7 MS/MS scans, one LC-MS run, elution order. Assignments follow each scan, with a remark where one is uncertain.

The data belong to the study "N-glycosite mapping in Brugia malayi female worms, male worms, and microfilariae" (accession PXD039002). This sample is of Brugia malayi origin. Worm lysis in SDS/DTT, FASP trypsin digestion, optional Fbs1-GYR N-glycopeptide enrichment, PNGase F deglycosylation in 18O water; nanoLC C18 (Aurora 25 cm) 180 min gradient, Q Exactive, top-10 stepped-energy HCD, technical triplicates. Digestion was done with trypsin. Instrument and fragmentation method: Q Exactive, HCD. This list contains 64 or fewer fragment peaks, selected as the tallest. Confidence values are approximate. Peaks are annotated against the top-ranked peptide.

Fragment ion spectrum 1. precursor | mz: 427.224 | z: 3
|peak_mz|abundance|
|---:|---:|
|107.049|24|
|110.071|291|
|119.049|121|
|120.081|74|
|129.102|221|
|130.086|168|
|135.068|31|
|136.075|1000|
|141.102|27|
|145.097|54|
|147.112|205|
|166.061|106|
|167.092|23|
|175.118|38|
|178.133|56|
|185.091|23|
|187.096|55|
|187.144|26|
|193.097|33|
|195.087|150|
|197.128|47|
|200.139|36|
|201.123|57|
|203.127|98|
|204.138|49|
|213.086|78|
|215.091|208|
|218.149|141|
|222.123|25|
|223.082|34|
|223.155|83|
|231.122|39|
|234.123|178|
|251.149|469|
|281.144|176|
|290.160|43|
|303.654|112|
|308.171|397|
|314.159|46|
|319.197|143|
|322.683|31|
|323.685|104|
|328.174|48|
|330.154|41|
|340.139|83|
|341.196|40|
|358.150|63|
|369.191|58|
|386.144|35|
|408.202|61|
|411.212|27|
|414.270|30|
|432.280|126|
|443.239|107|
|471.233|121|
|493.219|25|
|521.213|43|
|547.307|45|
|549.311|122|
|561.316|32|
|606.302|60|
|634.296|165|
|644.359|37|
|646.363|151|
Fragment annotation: imm. Y 136.075 | b2+ 251.149 | b3+ 308.171 | imm. H 110.071 | y1-H2O+ 129.102 | y1+ 147.112 | y1-NH3+ 130.086 | b5+ 634.296 | internal-HG 195.087 | y3+ 319.197 | y2+ 218.149 | y4+ 432.280 | b4+ 471.233 | a4+ 443.239 | a2+ 223.155 | internal-PD 213.086 | internal-HGY 358.150 | a5+ 606.302 | y2-NH3+ 201.123 | y5+ 547.307 | b3-H2O+ 290.160 | internal-HGYY 521.213 | y6+ 644.359 | y2-H2O+ 200.139 | y6++ 322.683 | y4-H2O+ 414.270 | internal-PD-CO 185.091 | internal-HG-CO 167.092
Top hit: LHGYYPDLTAK at M+2 (confidence 99%)

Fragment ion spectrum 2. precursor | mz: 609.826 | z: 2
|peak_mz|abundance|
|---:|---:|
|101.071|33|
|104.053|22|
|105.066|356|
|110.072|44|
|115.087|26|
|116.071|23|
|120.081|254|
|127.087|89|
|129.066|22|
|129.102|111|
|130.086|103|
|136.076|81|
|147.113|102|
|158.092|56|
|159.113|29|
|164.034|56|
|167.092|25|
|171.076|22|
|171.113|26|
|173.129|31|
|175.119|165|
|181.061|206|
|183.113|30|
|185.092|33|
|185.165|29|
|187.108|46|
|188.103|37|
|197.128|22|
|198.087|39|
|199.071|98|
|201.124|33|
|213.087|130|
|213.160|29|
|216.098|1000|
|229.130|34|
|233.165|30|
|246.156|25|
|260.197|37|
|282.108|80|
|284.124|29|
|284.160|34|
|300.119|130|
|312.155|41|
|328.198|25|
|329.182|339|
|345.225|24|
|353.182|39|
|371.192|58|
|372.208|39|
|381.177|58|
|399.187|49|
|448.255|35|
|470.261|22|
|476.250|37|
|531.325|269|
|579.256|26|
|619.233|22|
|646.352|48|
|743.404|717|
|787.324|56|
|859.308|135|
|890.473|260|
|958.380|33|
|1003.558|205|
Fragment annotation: b2+ 216.098 | y7+ 743.404 | b3+ 329.182 | y5+ 531.325 | y8+ 890.473 | imm. F 120.081 | y9+ 1003.558 | y1+ 175.119 | internal-PD 213.087 | internal-PDS 300.119 | b2-NH3+ 199.071 | internal-PDS-H2O 282.108 | y1-NH3+ 158.092 | internal-PDSV 399.187 | y6+ 646.352 | internal-SV 187.108 | b3-NH3+ 312.155 | y7++ 372.208 | b2-H2O+ 198.087 | a2+ 188.103 | b4+ 476.250 | a4+ 448.255 | y2-NH3+ 229.130 | imm. Q 101.071 | internal-PD-CO 185.092 | internal-SV-CO 159.113 | internal-VA 171.113 | y2+ 246.156 | y3-NH3+ 328.198 | y3+ 345.225
Top hit: SQLFPDSVVAR (confidence 99%)

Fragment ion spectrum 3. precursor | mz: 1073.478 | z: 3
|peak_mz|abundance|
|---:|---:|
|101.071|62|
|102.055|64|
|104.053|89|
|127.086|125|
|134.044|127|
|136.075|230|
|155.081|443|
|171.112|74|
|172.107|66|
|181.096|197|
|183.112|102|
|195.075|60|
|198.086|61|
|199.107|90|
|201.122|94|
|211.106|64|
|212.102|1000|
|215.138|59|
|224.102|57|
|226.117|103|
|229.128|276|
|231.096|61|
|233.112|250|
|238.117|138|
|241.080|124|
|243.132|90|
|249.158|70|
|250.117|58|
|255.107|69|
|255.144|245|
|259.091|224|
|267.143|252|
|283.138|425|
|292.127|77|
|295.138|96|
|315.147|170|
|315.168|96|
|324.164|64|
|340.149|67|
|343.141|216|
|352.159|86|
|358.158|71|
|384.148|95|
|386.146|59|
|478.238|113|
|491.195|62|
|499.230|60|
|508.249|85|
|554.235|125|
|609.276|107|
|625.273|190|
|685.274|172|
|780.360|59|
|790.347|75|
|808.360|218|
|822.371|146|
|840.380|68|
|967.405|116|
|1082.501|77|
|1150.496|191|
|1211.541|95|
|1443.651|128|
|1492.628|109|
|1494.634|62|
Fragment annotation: y2+ 233.112 | imm. Y 136.075 | b8+ 808.360 | b12+ 1150.496 | y16+ 1443.651 | y1+ 134.044 | b16+ 1492.628 | imm. M 104.053 | b8-H2O+ 790.347 | a2+ 249.158 | imm. E 102.055 | imm. Q 101.071 | y4+ 491.195
Top hit: LYQSAGGMPGGMPGGMPGGAPGAGSTGGGPTIEEVD at M+1 (confidence 60%)

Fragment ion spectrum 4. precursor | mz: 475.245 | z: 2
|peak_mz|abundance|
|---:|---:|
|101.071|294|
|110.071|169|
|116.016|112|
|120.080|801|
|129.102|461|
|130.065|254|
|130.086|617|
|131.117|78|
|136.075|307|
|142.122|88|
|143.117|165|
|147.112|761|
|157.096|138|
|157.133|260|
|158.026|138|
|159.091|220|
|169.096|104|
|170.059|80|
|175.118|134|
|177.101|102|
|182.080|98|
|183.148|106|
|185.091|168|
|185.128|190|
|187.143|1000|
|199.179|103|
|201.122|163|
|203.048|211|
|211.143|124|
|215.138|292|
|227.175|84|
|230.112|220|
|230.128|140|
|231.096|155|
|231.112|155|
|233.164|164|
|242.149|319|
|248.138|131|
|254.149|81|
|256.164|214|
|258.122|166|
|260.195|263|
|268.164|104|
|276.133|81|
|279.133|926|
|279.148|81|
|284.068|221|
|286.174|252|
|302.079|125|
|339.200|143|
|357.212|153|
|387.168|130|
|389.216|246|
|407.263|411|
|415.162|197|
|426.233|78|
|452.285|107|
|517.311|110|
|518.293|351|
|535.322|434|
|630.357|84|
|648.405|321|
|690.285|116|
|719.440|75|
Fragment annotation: imm. F 120.080 | y1+ 147.112 | y1-NH3+ 130.086 | y1-H2O+ 129.102 | y4+ 535.322 | y3+ 407.263 | y4-NH3+ 518.293 | y5+ 648.405 | imm. Q 101.071 | y2+ 260.195 | internal-LQF 389.216 | b3-H2O+ 284.068 | a2+ 203.048 | b4+ 415.162 | a4+ 387.168 | b3+ 302.079 | b6+ 690.285 | a1+ 116.016 | y4-H2O+ 517.311 | y4++ 268.164 | y6+ 719.440
Top hit: C[+39.9949]SALQFLK (confidence 75%)

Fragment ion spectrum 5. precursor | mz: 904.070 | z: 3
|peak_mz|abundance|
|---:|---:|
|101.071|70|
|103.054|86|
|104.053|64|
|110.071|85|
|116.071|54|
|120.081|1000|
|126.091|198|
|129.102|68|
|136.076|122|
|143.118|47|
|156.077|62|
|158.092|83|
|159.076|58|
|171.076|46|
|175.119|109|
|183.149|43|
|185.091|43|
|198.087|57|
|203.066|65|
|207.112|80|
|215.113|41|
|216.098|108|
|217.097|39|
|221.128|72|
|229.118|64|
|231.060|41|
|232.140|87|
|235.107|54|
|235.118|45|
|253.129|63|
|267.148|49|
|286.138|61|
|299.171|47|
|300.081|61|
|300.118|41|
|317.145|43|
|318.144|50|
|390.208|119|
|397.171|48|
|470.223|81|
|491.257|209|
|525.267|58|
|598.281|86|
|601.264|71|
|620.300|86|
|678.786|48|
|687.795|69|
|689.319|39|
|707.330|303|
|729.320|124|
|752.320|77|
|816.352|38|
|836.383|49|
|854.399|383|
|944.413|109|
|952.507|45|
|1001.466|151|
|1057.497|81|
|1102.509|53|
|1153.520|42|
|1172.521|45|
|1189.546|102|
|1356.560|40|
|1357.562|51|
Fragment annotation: imm. F 120.081 | y8+ 854.399 | y7+ 707.330 | y5+ 491.257 | y9+ 1001.466 | b6+ 729.320 | y4+ 390.208 | b8+ 944.413 | y1+ 175.119 | internal-QS 216.098 | y11+ 1189.546 | y2+ 232.140 | y6+ 620.300 | y1-NH3+ 158.092 | b9+ 1057.497 | internal-SF-CO 207.112 | b13-H2O++ 752.320 | b5+ 601.264 | imm. Q 101.071 | b12++ 687.795 | internal-SD 203.066 | internal-ID 229.118 | imm. M 104.053 | internal-TG 159.076 | internal-QS-H2O 198.087 | internal-SF 235.107 | y10+ 1102.509 | b12-NH3+ 1357.562 | y8-H2O+ 836.383 | b12-H2O++ 678.786 | b10+ 1172.521 | internal-TGTG 317.145 | internal-PS 185.091 | internal-DD 231.060 | internal-PSD 300.118 | y2-NH3+ 215.113 | b12-H2O+ 1356.560 | y7-H2O+ 689.319 | internal-SF-H2O 217.097 | b7+ 816.352
Top hit: [+42.0106]-MPSDKQSQIDDSFSTFFSETGTGR (confidence 75%)

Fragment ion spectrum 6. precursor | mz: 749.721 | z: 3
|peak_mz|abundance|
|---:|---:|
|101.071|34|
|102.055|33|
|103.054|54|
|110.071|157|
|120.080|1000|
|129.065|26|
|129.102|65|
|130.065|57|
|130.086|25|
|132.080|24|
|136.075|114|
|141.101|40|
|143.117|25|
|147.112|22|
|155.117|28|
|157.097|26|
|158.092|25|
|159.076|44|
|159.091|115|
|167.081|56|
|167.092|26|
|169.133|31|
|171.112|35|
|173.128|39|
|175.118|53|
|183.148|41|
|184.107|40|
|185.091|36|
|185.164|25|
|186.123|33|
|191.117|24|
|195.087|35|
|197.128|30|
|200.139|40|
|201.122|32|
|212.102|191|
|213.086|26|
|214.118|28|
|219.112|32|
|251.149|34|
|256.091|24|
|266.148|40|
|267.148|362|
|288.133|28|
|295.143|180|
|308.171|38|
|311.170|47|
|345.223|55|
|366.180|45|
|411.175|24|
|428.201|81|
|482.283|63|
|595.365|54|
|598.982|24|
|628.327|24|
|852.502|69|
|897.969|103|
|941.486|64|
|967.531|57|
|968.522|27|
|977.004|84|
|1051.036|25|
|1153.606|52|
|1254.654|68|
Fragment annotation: imm. F 120.080 | a2+ 267.148 | b2+ 295.143 | imm. H 110.071 | imm. W 159.091 | y8+ 852.502 | y11+ 1254.654 | y4+ 482.283 | y9+ 967.531 | internal-SP-H2O 167.081 | y3+ 345.223 | y5+ 595.365 | y1+ 175.118 | y10+ 1153.606 | b3+ 366.180 | internal-AS 159.076 | internal-LHG 308.171 | internal-SP 185.091 | internal-HG 195.087 | internal-AV 171.112 | internal-LH 251.149 | internal-VN-CO 186.123 | internal-FA 219.112 | internal-VN 214.118 | internal-TW 288.133 | internal-HG-CO 167.092 | internal-PN[+0.9840] 213.086 | internal-SP-CO 157.097 | y1-NH3+ 158.092 | internal-AV-CO 143.117 | internal-FA-CO 191.117
Top hit: FFASPN[+0.9840]VNITWDSAVLHGLR at M+2 (confidence 45%) / FFASPNVN[+0.9840]ITWDSAVLHGLR at M+2 (confidence 45%)

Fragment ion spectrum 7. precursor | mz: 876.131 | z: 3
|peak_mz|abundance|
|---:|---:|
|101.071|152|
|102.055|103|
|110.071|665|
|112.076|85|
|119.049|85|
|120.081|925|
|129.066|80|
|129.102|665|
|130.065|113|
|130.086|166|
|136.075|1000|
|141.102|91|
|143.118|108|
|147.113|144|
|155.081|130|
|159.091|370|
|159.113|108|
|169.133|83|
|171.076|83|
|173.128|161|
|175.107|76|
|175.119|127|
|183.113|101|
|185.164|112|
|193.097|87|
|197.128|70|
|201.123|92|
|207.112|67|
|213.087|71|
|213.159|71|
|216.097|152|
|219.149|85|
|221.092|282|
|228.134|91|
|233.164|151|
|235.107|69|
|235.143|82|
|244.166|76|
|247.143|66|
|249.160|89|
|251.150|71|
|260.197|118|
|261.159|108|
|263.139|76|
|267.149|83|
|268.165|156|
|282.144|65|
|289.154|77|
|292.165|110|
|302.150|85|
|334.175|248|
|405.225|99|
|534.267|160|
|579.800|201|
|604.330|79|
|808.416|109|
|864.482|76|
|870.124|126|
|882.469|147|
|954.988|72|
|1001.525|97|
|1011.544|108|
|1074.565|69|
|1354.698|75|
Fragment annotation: imm. Y 136.075 | imm. F 120.081 | imm. H 110.071 | y1-H2O+ 129.102 | b2+ 221.092 | b3+ 334.175 | b10++ 579.800 | y1-NH3+ 130.086 | internal-IS-CO 173.128 | internal-PGLHE 534.267 | internal-PGL 268.165 | internal-SQ 216.097 | imm. Q 101.071 | internal-FI-CO 233.164 | y1+ 147.113 | internal-PG 155.081 | parent-NH3+++ 870.124 | y2+ 260.197 | internal-YK 292.165 | internal-FI 261.159 | y8+ 1011.544 | imm. E 102.055 | internal-IS-H2O 183.113 | internal-PGLH 405.225 | internal-IS 201.123 | internal-IN 228.134 | a2+ 193.097 | y5+ 604.330 | y7+ 864.482 | y11+ 1354.698 | b16++ 954.988 | internal-LH 251.150
Top hit: YGLYKPGLHEISQQFFINTELK at M+1 (confidence 90%)